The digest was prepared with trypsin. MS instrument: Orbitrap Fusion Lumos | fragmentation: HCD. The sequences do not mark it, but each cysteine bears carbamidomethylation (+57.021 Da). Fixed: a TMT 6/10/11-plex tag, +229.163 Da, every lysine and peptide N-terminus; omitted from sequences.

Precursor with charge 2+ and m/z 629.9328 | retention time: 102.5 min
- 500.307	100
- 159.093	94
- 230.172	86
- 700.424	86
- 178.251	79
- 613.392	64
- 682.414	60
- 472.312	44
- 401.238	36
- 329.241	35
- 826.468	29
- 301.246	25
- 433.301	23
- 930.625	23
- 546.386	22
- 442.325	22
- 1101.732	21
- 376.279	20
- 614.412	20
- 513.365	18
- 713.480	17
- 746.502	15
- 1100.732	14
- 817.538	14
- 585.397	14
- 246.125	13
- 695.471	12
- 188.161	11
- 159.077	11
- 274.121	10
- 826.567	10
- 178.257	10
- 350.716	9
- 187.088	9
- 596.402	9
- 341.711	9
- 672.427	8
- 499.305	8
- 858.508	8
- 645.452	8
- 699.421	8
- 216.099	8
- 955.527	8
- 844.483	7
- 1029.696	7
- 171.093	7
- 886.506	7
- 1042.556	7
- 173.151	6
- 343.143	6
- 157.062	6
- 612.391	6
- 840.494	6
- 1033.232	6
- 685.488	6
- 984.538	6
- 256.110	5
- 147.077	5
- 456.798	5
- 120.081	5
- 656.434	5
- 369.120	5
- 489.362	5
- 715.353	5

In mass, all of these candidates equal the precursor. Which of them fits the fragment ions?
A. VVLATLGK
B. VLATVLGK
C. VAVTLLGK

B fits best. Tally of matched b and y ions: 7 for A, 13 for B and 7 for C.

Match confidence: 99%
Marked peaks:
  230.172 cleaved tag
  329.241 b1
  301.246 a1
  433.301 y2
  930.625 y7
  546.386 y3
  442.325 b2
  376.279 y1
  614.412 b4
  513.365 b3
  713.480 b5
  746.502 y5
  817.538 y6
  695.471 b5-H2O
  826.567 b6
  596.402 b4-H2O
  645.452 y4
  685.488 a5